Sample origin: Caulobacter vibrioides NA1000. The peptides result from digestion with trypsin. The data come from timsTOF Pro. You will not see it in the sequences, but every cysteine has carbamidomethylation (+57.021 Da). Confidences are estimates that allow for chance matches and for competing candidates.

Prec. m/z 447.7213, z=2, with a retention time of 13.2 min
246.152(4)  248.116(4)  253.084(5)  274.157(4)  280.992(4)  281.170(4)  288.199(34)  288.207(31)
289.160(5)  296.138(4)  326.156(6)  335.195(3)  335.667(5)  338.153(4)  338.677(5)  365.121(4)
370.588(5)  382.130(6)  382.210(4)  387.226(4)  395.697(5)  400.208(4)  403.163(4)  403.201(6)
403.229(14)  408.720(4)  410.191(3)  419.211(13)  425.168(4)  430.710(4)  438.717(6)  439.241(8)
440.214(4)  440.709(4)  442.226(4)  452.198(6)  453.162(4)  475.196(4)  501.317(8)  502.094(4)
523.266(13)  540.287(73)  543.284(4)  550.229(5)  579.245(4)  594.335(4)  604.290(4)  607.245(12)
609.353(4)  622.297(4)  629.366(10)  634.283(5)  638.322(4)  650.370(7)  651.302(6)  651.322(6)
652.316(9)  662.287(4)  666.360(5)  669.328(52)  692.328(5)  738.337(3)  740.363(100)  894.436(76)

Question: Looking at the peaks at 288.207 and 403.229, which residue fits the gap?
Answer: Between the peaks lies a gap of 115.022, matching aspartate (D), for which the residue mass is 115.027.

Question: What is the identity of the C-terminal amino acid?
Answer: Residue: arginine (R).

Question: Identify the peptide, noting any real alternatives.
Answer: GPAEHDLR
P(correct): 99%
Also possible: nothing close

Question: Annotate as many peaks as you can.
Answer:
m/z 288.207: y2
m/z 403.229: y3
m/z 419.211: y7++
m/z 438.717: precursor-H2O++
m/z 523.266: y4-NH3
m/z 540.287: y4
m/z 607.245: b6
m/z 651.322: y5-H2O
m/z 669.328: y5
m/z 740.363: y6
m/z 894.436: precursor

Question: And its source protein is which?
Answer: TetR-family transcriptional regulator (CCNA_01864, A0A0H3C8D2), residues 15 to 22.

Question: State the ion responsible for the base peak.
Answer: m/z 740.363 is due to y6, that is, the last 6 residues (AEHDLR), charge 1+.

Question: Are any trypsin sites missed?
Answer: No site was missed.

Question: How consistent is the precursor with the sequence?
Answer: Taking 447.7250 as the calculated m/z, the error equals -8.4 ppm.